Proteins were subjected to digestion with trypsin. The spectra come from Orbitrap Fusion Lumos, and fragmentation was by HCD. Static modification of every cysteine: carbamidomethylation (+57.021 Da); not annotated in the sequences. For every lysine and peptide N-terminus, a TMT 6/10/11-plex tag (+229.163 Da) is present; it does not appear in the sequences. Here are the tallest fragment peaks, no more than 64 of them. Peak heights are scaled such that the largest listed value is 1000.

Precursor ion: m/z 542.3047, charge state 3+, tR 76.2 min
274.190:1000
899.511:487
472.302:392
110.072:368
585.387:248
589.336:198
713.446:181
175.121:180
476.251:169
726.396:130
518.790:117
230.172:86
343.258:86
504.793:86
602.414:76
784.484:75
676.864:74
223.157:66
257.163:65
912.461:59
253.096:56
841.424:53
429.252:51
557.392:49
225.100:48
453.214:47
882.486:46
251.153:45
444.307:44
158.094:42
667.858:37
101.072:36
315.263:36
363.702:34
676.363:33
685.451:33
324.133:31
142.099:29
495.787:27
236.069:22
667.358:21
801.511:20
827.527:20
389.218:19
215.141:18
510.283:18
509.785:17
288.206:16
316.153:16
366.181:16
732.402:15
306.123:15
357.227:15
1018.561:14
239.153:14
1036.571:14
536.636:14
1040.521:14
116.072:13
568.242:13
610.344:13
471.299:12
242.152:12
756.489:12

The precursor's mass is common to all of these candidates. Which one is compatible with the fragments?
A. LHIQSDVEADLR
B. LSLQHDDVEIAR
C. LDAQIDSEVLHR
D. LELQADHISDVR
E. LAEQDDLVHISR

The answer is D. Totals of matched b and y ions: 3 for A, 2 for B, 2 for C, 19 for D and 2 for E.

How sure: high, 99%
Ion assignments: 101.072 = immonium Q, 110.072 = immonium H, 158.094 = y1-NH3, 175.121 = y1, 223.157 = internal-HI-CO, 225.100 = internal-DH-CO, 230.172 = tag ion, 242.152 = internal-LQ, 251.153 = internal-HI, 253.096 = internal-DH, 257.163 = y2-NH3, 274.190 = y2, 315.263 = a1, 316.153 = internal-ISD, 324.133 = internal-ADH, 343.258 = b1, 363.702 = y6++, 366.181 = internal-DHI, 389.218 = y3, 444.307 = a2, 453.214 = internal-DHIS, 472.302 = b2, 476.251 = y4, 509.785 = b7-H2O++, 510.283 = b7-H2O++ isotope, 518.790 = b7++, 557.392 = a3, 585.387 = b3, 589.336 = y5, 667.358 = b10-H2O++, 676.363 = b10++, 685.451 = a4, 713.446 = b4, 726.396 = y6, 756.489 = a5, 784.484 = b5, 841.424 = y7, 882.486 = b6-NH3, 899.511 = b6, 912.461 = y8, 1018.561 = b7-H2O, 1036.571 = b7, 1040.521 = y9